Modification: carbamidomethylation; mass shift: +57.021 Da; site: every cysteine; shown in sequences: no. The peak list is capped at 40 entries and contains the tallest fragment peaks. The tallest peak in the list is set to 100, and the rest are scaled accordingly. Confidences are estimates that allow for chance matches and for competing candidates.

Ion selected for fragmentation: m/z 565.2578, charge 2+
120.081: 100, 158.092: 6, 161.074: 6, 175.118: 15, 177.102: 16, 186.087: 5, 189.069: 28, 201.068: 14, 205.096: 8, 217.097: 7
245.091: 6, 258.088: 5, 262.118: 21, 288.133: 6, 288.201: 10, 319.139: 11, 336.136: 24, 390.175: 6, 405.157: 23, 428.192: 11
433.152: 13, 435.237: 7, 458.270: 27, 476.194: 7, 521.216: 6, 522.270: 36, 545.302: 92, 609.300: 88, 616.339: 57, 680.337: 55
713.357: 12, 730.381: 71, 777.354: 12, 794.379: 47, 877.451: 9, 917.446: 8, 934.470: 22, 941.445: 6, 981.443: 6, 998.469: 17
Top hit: MGFNASSM(ox)LR
Certainty: 0.99
Elemental formula: C46H76N14O15S2
Theoretical neutral mass: 1128.5056 Da
Precursor neutral mass: 1128.501 Da
Annotated peaks: imm(F) (120.081); y(1)-NH3 (158.092); a(2) (161.074); y(1) (175.118); internal GF-CO (177.102); internal NA (186.087); b(2) (189.069); internal GF (205.096); internal FN (262.118); y(2) (288.201); internal GFN (319.139); b(3) (336.136); internal GFNA (390.175); b(4)-NH3 (433.152); y(3) (435.237); y(4)-CH4SO (458.270); b(5) (521.216); y(4) (522.270); y(5)-CH4SO (545.302); y(5) (609.300); y(6)-CH4SO (616.339); y(6) (680.337); y(7)-CH4SO (730.381); y(7)-NH3 (777.354); y(7) (794.379); y(8)-CH4SO (877.451); y(9)-CH4SO (934.470); y(8) (941.445); y(9)-NH3 (981.443); y(9) (998.469)

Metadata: The analysed material came from Homo sapiens. Enzyme: trypsin. Fragmentation: HCD.